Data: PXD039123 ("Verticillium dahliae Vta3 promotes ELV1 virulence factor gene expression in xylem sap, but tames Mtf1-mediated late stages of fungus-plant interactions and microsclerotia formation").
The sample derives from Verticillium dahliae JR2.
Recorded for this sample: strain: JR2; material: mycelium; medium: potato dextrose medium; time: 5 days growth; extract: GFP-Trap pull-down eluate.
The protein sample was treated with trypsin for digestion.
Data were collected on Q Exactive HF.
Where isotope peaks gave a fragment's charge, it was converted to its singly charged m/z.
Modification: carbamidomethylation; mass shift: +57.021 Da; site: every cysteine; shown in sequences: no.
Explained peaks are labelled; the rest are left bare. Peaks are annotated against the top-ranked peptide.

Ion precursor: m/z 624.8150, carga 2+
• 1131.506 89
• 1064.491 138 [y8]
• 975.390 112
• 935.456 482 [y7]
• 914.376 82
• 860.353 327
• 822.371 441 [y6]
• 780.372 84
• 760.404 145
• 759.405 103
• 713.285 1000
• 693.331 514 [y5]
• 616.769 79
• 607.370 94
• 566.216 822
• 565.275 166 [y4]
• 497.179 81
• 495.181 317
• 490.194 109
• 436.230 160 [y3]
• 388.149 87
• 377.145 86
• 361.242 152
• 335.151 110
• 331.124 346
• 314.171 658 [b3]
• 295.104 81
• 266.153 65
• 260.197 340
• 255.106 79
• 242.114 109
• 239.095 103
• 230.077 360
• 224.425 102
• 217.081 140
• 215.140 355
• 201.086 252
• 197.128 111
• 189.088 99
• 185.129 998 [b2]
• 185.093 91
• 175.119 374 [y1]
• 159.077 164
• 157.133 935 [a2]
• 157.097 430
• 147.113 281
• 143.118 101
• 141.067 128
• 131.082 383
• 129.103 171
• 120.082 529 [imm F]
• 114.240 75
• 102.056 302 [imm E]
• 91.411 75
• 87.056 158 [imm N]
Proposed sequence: LAELEQENFR
Match confidence: secure
Mods: none
Monoisotopic mass: 1247.6146 Da
Matched intensity: 41%
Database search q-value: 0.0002
Taxon: Verticillium dahliae
Measured neutral mass: 1247.615 Da